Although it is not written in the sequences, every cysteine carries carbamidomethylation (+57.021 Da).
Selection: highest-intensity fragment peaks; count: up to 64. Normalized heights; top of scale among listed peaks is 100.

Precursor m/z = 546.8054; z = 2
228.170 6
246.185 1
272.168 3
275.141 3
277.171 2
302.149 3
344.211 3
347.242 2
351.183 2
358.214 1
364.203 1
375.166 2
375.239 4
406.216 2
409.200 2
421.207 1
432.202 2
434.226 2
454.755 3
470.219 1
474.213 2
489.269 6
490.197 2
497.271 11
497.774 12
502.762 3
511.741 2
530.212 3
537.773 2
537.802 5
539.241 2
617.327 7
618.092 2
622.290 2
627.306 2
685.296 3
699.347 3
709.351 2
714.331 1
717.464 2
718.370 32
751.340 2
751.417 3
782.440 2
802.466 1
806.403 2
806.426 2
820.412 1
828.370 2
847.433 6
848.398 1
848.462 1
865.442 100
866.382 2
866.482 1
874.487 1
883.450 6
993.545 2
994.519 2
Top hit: VKFTAEELR (98%)
PTMs: none; Calculated mass: 1091.5975 Da; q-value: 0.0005; Neutral mass: 1091.596 Da; Residues whose order the peaks leave open: A5-R9
Labelled peaks: y5 at 617.327, y6 at 718.370, y7 at 865.442, y8 at 993.545, y8^2 at 497.271, b2 at 228.170, b3 at 375.239, y6-NH3^2 at 351.183, y7-H2O at 847.433, b3-NH3 at 358.214, a3 at 347.242, p-H2O^2 at 537.802, y8^2 isotope at 497.774

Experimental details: The sample derives from Nicotiana benthamiana. The sample: material: leaf; treatment: TurboID-EYFP-p14 (bait); extract: streptavidin enrichment of biotinylated proteins; dose: 200 µM biotin; time: 40 h post-infiltration plus 6 h biotin; method: timsTOF Pro 2, DDA. For digestion, trypsin was used.